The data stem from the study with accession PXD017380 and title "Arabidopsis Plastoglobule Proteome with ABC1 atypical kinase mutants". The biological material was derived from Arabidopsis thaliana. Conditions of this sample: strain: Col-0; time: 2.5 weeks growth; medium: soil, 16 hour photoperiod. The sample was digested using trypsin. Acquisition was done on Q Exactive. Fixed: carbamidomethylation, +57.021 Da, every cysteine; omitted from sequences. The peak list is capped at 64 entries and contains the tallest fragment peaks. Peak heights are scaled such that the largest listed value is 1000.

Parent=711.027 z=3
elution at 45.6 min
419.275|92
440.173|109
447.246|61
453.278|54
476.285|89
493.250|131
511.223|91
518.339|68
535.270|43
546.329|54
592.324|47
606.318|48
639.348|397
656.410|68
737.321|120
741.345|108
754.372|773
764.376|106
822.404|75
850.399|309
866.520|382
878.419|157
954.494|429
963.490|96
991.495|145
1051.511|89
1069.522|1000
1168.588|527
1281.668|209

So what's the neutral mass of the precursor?
2130.059 Da = 3 × (m/z − 1.00728).

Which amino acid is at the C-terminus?
Arginine [R].

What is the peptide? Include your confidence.
FYEAPEILVDSIDYTSLR (99%)

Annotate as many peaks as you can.
m/z 1069.522: y9
m/z 754.372: y6
m/z 1168.588: y10
m/z 954.494: y8
m/z 639.348: y5
m/z 850.399: b7
m/z 1281.668: y11
m/z 737.321: b6
m/z 963.490: b8
m/z 511.223: b4
m/z 476.285: y4
m/z 1051.511: y9-H2O
m/z 822.404: a7
m/z 535.270: y9^2

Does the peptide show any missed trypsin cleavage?
None.

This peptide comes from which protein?
Pleckstrin homology (PH) domain-containing protein (DL4605C, F4JNE2), residues 1061 to 1078; it is shared, with other genes numbering 4.